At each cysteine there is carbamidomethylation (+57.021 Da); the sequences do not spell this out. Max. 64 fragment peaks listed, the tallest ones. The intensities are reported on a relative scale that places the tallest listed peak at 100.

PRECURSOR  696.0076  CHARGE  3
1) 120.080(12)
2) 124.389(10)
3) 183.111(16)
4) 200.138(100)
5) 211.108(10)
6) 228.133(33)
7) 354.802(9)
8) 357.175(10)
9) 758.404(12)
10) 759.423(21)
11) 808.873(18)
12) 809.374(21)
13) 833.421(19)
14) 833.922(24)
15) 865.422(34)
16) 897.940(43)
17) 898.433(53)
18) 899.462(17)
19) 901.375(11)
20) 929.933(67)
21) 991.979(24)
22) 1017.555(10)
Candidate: NLEIFRPFPASFEDM[+15.9949]TR [90%]
Mods: oxidation on M15 | Molecular formula: C94H140N24O28S | Theoretical neutral mass: 2084.9990 Da | Intensity explained: 72% | Species: Caenorhabditis elegans
Interpreted peaks: 901.375 y7; 808.873 y13^2; 865.422 y14^2; 929.933 y15^2; 228.133 b2; 357.175 b3; 1017.555 b8; 833.421 y14-CH4SO^2; 897.940 y15-CH4SO^2; 211.108 b2-NH3; 200.138 a2; 120.080 Imm-F; 809.374 y13^2 iso1; 833.922 y14-CH4SO^2 iso1

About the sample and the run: The sample under study is from Caenorhabditis elegans. Experimental condition: material: embryos; treatment: heat stress (26 °C); extract: GFP-Trap immunoprecipitation. For digestion, trypsin was used. Acquisition details: instrument Orbitrap Exploris 480, fragmentation HCD.